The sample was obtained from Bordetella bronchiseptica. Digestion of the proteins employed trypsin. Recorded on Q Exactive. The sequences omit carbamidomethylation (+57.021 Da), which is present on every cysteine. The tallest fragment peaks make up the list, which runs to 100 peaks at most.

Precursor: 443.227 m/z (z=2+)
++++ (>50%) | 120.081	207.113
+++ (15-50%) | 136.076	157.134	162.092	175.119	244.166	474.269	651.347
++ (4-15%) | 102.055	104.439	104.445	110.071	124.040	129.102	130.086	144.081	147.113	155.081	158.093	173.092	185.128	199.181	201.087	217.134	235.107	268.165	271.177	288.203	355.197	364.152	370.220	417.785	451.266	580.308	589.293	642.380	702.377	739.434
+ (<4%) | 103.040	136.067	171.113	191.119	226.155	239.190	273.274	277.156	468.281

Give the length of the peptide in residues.
Number of residues: 7.

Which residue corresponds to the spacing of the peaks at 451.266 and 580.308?
The distance between the peaks is 129.042, which fits the residue mass of glutamate (E), 129.043.

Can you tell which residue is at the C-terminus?
It is arginine (R).

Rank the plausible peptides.
SFAEYLR
Confidence in the match: secure

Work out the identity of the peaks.
207.113 -> a2; 120.081 -> immonium F; 651.347 -> y5; 175.119 -> y1; 136.076 -> immonium Y; 451.266 -> y3; 235.107 -> b2; 288.203 -> y2; 201.087 -> int AE; 364.152 -> int AEY; 271.177 -> y2-NH3; 173.092 -> int AE-CO; 580.308 -> y4; 158.093 -> y1-NH3; 102.055 -> immonium E; 277.156 -> int YL

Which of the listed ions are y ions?
y1, y2, y3, y4 and y5.

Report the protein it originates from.
Tripartite tricarboxylate transporter family receptor (L490_0497, A0ABR4R776), residues 147 to 153.